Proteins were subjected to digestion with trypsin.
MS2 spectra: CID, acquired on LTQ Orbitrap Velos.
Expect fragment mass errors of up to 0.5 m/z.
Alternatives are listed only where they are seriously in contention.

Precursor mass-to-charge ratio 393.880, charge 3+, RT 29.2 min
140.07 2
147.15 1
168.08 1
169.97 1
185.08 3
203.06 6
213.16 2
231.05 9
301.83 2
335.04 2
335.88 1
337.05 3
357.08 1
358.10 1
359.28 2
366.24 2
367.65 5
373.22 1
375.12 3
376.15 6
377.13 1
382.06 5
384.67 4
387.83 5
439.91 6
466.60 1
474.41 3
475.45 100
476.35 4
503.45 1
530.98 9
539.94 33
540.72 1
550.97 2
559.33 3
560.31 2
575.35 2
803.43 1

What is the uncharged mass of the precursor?
Applying (m/z − 1.00728) × 3 yields 1178.618 Da.

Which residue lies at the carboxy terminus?
K, that is, lysine.

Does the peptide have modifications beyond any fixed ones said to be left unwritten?
No.

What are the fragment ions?
a2	203.06
b2-H2O	213.16
b2	231.05
y5^2	301.83
y6^2	366.24
y7^2	439.91
y4	474.41
y8^2	475.45
y9-H2O^2	530.98
y9^2	539.94

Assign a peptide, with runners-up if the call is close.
{"TEAFEKDLVK": "99%"}

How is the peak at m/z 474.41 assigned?
What appears at m/z 474.41 is y4, namely the last 4 residues (DLVK), charge 1+.

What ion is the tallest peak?
Peak m/z 475.45 -> y8^2: the last 8 residues (AFEKDLVK), charge 2+.